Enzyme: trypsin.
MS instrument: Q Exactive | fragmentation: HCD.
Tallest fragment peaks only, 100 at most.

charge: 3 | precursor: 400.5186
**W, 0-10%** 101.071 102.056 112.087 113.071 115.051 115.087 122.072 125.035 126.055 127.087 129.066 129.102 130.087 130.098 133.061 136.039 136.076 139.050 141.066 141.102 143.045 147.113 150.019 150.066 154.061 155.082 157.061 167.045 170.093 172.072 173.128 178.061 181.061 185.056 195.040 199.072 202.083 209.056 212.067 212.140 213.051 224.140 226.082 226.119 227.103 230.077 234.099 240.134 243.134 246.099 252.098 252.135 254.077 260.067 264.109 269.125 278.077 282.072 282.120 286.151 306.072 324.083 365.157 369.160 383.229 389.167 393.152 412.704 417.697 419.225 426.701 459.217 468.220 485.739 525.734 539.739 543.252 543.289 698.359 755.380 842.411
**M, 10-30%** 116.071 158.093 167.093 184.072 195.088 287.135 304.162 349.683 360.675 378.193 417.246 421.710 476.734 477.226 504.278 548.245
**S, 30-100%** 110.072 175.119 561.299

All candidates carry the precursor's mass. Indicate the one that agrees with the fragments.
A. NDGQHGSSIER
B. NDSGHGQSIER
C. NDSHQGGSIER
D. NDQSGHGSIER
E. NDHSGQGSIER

Answer: D (NDQSGHGSIER). Counting the matched b and y ions gives 7 for A, 7 for B, 8 for C, 14 for D and 9 for E.

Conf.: confident
Fragment annotation: 110.072 (immonium H); 561.299 (y5); 175.119 (y1); 195.088 (GH internal); 349.683 (y6++); 477.226 (y9-NH3++); 304.162 (y2); 167.093 (GH-CO internal); 421.710 (y8++); 378.193 (y7++); 476.734 (y9-H2O++); 504.278 (y4); 158.093 (y1-NH3); 417.246 (y3); 287.135 (y2-NH3); 755.380 (y7); 213.051 (b2-NH3); 543.252 (y10++); 112.087 (immonium R-NH3); 230.077 (b2); 264.109 (SGH-H2O internal); 698.359 (y6); 842.411 (y8); 202.083 (a2); 543.289 (y5-H2O); 101.071 (immonium Q); 102.056 (immonium E); 282.120 (SGH internal); 243.134 (IE internal); 286.151 (y2-H2O); 412.704 (y8-H2O++); 212.067 (b2-H2O); 485.739 (y9++)